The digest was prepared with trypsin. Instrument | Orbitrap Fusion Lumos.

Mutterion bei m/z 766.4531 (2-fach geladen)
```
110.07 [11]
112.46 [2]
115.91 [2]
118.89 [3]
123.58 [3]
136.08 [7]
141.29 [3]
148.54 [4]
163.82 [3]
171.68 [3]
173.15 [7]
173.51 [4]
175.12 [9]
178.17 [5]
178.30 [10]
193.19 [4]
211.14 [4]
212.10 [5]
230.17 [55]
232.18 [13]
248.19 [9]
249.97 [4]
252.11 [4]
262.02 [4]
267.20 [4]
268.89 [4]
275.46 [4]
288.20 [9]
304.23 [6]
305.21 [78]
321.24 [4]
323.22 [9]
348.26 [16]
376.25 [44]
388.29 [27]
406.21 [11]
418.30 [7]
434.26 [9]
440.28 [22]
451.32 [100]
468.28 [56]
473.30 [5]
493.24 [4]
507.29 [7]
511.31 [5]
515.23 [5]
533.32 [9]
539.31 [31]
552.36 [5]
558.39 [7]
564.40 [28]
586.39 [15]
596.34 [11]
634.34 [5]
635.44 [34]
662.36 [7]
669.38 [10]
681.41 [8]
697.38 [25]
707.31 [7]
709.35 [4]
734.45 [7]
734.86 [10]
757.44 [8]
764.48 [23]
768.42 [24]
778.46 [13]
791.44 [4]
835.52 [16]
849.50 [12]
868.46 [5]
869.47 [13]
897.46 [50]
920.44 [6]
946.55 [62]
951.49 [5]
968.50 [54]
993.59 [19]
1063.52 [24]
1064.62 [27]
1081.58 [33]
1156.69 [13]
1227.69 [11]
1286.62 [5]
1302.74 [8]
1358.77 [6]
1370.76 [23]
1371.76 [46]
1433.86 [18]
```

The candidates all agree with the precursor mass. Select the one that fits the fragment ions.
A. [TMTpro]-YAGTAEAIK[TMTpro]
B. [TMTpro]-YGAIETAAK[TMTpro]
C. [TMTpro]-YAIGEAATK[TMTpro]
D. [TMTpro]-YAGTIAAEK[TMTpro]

Answer: A ([TMTpro]-YAGTAEAIK[TMTpro]).

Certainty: high, 99%
Labelled peaks:
136.08  Imm-Y
305.21  cleaved tag
440.28  a1
451.32  y1
468.28  b1
511.31  a2
539.31  b2
564.40  y2
596.34  b3
635.44  y3
669.38  a4
697.38  b4
757.44  precursor-H2O^2
764.48  y4
768.42  b5
835.52  y5
869.47  a6
897.46  b6
968.50  b7
993.59  y7
1064.62  y8
1081.58  b8